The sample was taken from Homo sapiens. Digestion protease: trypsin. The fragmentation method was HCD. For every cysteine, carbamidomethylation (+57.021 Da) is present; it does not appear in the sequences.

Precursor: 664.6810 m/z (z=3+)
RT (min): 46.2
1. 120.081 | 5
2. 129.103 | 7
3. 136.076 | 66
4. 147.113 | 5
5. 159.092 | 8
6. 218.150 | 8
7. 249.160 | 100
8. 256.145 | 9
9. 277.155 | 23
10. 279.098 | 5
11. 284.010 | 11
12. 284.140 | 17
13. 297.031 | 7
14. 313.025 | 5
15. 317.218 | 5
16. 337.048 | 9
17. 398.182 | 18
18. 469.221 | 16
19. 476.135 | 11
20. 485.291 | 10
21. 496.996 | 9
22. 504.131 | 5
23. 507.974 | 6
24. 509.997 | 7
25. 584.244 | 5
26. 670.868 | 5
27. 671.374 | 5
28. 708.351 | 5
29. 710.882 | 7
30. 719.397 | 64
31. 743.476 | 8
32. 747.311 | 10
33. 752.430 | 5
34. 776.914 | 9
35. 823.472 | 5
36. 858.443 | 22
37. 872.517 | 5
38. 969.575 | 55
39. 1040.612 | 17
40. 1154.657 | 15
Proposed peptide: YIYDPWNAPEGIQKVAK - 99%
Formula: C94H138N22O26
Calculated monoisotopic mass: 1991.0153 Da
Cleavages seen: 12 of 16
Protein: Cryptochrome-1 (CRY1, Q16526)
Protein's organism: Homo sapiens
Residues the ladder does not order: Y1-I2, G11-K14
Identified fragments:
1. 120.081 | 5 "?"
2. 129.103 | 7 "y1-H2O"
3. 136.076 | 66 "Y immonium"
4. 147.113 | 5 "y1"
5. 159.092 | 8 "W immonium"
6. 218.150 | 8 "y2"
7. 249.160 | 100 "a2"
8. 256.145 | 9 "internal-PW-CO"
9. 277.155 | 23 "b2"
10. 279.098 | 5 "internal-YD"
11. 284.010 | 11 "?"
12. 284.140 | 17 "internal-PW"
13. 297.031 | 7 "?"
14. 313.025 | 5 "?"
15. 317.218 | 5 "y3"
16. 337.048 | 9 "?"
17. 398.182 | 18 "internal-PWN"
18. 469.221 | 16 "internal-PWNA"
19. 476.135 | 11 "?"
20. 485.291 | 10 "y9 2+"
21. 496.996 | 9 "?"
22. 504.131 | 5 "?"
23. 507.974 | 6 "?"
24. 509.997 | 7 "?"
25. 584.244 | 5 "?"
26. 670.868 | 5 "y12 2+"
27. 671.374 | 5 "y12 2+ 13C"
28. 708.351 | 5 "?"
29. 710.882 | 7 "y13-NH3 2+"
30. 719.397 | 64 "y13 2+"
31. 743.476 | 8 "y7"
32. 747.311 | 10 "?"
33. 752.430 | 5 "?"
34. 776.914 | 9 "y14 2+"
35. 823.472 | 5 "?"
36. 858.443 | 22 "y15 2+"
37. 872.517 | 5 "y8"
38. 969.575 | 55 "y9"
39. 1040.612 | 17 "y10"
40. 1154.657 | 15 "y11"